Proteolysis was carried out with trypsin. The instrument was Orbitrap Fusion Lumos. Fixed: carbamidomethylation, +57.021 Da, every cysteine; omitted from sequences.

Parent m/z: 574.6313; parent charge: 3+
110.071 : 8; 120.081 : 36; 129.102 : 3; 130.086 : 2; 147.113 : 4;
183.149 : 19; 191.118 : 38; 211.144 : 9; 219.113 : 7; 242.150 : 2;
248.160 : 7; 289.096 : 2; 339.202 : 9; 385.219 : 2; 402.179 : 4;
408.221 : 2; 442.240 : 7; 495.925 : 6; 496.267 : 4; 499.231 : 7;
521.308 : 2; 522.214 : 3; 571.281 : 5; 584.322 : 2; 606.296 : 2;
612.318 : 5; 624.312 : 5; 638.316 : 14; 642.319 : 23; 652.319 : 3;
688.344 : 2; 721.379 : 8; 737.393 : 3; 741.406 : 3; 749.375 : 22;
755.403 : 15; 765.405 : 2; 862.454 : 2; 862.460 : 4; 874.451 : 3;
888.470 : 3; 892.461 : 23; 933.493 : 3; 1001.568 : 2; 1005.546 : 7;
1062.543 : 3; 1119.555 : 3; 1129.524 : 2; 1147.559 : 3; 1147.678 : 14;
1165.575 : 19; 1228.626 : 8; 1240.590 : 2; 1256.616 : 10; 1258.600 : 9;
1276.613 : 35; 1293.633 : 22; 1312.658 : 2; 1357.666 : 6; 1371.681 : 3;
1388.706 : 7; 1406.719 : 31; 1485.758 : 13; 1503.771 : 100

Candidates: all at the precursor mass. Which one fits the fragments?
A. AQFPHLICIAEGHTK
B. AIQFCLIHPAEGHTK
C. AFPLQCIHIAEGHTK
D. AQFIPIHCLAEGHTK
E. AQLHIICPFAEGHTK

C, AFPLQCIHIAEGHTK.

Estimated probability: 0.99
Explained peaks:
110.071: immonium H
120.081: immonium F
129.102: y1-H2O
130.086: y1-NH3
147.113: y1
183.149: int(PL-CO)
191.118: a2
211.144: int(PL)
219.113: b2
242.150: int(LQ)
248.160: y2
289.096: int(QC)
339.202: int(PLQ)
385.219: y3
402.179: int(LQC)
442.240: y4
499.231: int(PLQC)
571.281: y5
612.318: int(PLQCI)
624.312: y6-H2O
638.316: y11-H2O 2+
642.319: y6
737.393: y7-H2O
749.375: int(PLQCIH)
755.403: y7
874.451: y8-H2O
892.461: y8
1005.546: y9
1147.559: y10-H2O
1165.575: y10
1276.613: y11-NH3
1293.633: y11
1388.706: y12-H2O
1406.719: y12
1485.758: y13-H2O
1503.771: y13